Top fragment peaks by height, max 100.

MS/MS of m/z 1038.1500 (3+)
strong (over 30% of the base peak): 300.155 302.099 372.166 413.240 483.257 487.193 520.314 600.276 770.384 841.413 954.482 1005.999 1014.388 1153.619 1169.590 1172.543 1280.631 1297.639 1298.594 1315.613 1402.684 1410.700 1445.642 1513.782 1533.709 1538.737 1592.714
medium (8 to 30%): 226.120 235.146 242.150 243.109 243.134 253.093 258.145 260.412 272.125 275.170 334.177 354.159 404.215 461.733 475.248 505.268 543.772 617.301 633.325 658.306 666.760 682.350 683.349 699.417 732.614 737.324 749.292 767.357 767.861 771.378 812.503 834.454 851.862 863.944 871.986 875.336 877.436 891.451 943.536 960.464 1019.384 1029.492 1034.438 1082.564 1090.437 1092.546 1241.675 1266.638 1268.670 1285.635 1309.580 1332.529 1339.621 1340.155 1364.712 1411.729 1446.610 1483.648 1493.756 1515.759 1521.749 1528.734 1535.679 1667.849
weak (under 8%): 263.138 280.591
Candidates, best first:
1) AYHDLC(cam)DGSANQLQ(deam)QLQSQLAHQTEQK (50%)
2) AYHDLC(cam)DGSANQLQQ(deam)LQSQLAHQTEQK (40%)
Localization is not certain.
From protein: Microtubule-actin cross-linking factor 1, isoforms 1/2/3/4/5 (MACF1, Q9UPN3); Residues: 1517-1543
Fragment matches for the first candidate: 258.15 -> y(2)-NH3+, 275.17 -> y(2)+, 354.16 -> b(3)-H2O+, 372.17 -> b(3)+, 404.22 -> y(3)+, 487.19 -> b(4)+, 505.27 -> y(4)+, 600.28 -> b(5)+, 633.33 -> y(5)+, 666.76 -> b(12)++, 770.38 -> y(6)+, 841.41 -> y(7)+, 851.86 -> b(15)++, 875.34 -> b(7)+, 954.48 -> y(8)+, 1019.38 -> b(9)+, 1082.56 -> y(9)+, 1090.44 -> b(10)+, 1169.59 -> y(10)+, 1280.63 -> y(11)-NH3+, 1297.64 -> y(11)+, 1332.53 -> b(12)+, 1483.65 -> b(26)++, 1521.75 -> y(13)-NH3+, 1667.85 -> y(14)+

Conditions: This one is from Homo sapiens. Cleavage enzyme: trypsin. Which fragmentation method? HCD.